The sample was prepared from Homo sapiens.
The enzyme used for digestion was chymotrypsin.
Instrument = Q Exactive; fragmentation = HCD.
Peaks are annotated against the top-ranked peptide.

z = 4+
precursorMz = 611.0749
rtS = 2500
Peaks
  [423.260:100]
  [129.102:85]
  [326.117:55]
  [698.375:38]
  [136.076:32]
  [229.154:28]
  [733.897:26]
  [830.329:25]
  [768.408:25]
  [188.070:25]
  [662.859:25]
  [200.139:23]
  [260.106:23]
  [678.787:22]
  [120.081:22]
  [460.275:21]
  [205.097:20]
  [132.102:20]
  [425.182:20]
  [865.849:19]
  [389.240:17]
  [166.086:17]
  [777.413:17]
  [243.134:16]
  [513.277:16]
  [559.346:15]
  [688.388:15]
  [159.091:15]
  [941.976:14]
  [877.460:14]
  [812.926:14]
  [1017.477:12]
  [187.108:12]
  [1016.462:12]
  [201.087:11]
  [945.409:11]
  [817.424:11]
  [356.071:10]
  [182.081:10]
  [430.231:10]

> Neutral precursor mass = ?
(m/z − 1.00728) × 4 = 2440.270 Da.

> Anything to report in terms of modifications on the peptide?
None to report.

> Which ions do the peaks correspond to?
- 132.10: y1 +L
- 389.24: y3 +KE
- 460.28: y4 +A
- 559.35: y5 +V
- 688.39: y6 +E
- 817.42: y7 +E
- 513.28: b5
- 662.86: b12^2+
- 698.38: b13^2+ +A
- 733.90: b14^2+ +A
- 777.41: b15^2+ +S
- 812.93: b16^2+ +A
- 877.46: b17^2+ +E
- 941.98: b18^2+ +E
- 243.13: y2-H2O
- 768.41: b15-H2O^2+
- 136.08: imm. Y

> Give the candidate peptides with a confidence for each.
KNQAAIQGRPPYAASAEEVAKEL
Estimated probability: 99%
Not ruled out: none in contention